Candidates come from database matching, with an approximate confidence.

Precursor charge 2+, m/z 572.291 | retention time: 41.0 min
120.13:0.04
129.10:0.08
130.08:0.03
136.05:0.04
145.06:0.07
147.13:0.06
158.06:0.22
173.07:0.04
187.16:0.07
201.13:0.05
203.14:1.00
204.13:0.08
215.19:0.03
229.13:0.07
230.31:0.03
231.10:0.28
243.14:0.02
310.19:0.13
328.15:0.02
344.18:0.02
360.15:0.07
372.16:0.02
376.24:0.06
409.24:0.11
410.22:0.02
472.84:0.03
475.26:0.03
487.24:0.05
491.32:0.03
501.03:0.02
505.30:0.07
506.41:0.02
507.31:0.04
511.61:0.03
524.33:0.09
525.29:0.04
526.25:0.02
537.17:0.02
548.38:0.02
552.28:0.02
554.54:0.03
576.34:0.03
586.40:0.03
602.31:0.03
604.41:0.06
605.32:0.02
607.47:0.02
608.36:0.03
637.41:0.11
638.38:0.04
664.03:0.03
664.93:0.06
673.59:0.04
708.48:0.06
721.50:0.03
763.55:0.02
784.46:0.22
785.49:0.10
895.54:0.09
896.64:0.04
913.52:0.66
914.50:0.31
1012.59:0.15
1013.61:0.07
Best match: MVEFIDVYK, 99%
Modifications: none
Backbone bonds with an ion: 8 of 8
Protein match: Cell division ATP-binding protein FtsE (ftsE, B8I8A1)
Residues: 1-9
Species: Ruminiclostridium cellulolyticum
Assigned peaks: [(120.13, "immonium F"), (129.10, "y1-H2O"), (136.05, "immonium Y"), (147.13, "y1"), (203.14, "a2"), (231.10, "b2"), (310.19, "y2"), (360.15, "b3"), (409.24, "y3"), (410.22, "y3 isotope"), (524.33, "y4"), (525.29, "y4 isotope"), (602.31, "b5-H2O"), (637.41, "y5"), (638.38, "y5 isotope"), (784.46, "y6"), (785.49, "y6 isotope"), (895.54, "y7-H2O"), (896.64, "y7-H2O isotope"), (913.52, "y7"), (914.50, "y7 isotope"), (1012.59, "y8"), (1013.61, "y8 isotope")]

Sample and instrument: For digestion, trypsin was used. Fragmentation by HCD; spectra measured on LTQ Orbitrap Elite. Fragment tolerance: 0.5 m/z.